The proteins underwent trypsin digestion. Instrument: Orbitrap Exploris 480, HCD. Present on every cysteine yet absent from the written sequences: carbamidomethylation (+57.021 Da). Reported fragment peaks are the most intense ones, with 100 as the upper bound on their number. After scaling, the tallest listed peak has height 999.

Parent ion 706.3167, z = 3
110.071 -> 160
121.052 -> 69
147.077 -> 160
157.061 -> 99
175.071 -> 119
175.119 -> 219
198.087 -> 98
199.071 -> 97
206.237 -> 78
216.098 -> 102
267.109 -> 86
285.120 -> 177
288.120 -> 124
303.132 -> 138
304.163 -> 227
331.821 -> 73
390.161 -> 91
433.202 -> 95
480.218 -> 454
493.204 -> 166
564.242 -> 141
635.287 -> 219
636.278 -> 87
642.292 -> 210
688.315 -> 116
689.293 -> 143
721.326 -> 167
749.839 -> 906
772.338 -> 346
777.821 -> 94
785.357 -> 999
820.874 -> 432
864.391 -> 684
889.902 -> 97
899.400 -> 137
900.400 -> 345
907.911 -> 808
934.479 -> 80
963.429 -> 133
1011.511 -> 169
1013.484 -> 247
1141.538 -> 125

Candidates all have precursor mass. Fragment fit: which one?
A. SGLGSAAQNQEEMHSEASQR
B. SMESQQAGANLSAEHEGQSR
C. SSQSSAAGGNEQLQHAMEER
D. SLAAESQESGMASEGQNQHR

Which one? C, SSQSSAAGGNEQLQHAMEER.

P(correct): 99%
Ions assigned: immonium H 110.071 | a2 147.077 | b2-18 157.061 | b2 175.071 | y1 175.119 | int SQ-18 198.087 | int SQ 216.098 | b3-18 285.120 | b3 303.132 | y2 304.163 | b4 390.161 | y3 433.202 | y4 564.242 | y5 635.287 | y12^2 721.326 | y13^2 749.839 | y6 772.338 | y14^2 785.357 | y15^2 820.874 | y16^2 864.391 | y17-17^2 899.400 | y7 900.400 | y17^2 907.911 | y18-17^2 963.429 | y8 1013.484 | y9 1141.538